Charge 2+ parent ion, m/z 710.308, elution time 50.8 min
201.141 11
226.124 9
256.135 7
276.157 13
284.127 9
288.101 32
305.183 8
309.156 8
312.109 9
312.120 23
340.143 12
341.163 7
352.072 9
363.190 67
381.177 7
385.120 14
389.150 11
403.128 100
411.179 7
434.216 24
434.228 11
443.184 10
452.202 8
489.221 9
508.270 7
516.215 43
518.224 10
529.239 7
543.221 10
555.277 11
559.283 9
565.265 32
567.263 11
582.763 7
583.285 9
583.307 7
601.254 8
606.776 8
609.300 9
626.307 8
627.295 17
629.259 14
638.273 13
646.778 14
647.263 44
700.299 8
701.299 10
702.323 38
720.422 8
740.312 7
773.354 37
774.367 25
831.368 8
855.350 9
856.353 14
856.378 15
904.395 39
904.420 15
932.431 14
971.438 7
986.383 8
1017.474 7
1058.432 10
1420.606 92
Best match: [+27.9949]-VC[+57.0215]DLMAHMASKE
Estimated confidence: fairly confident
Other candidates: n/a
Molecular formula: C57H94N16O20S3; Theoretical neutral mass: 1418.5992 Da; Measured neutral mass: 1418.601 Da; Order not shown by the fragments: K11-E12
Ions assigned: 403.128 = b3 | 363.190 = y3 | 647.263 = b5 | 516.215 = b4 | 904.395 = y8 | 702.323 = y6 | 773.354 = y7 | 565.265 = y5 | 288.101 = b2 | 385.120 = b3-18 | 646.778 = y11^2 | 276.157 = y2 | 638.273 = y11-17^2 | 340.143 = internal-MAH | 434.228 = y4 | 389.150 = internal-C[+57.0215]DL | 701.299 = prec-18^2 | 855.350 = b7 | 986.383 = b8 | 411.179 = internal-AHMA | 1017.474 = y9

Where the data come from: The sample: extract: PBS wash with protease inhibitors. Proteolytic enzyme: trypsin. MS/MS acquired on timsTOF Pro.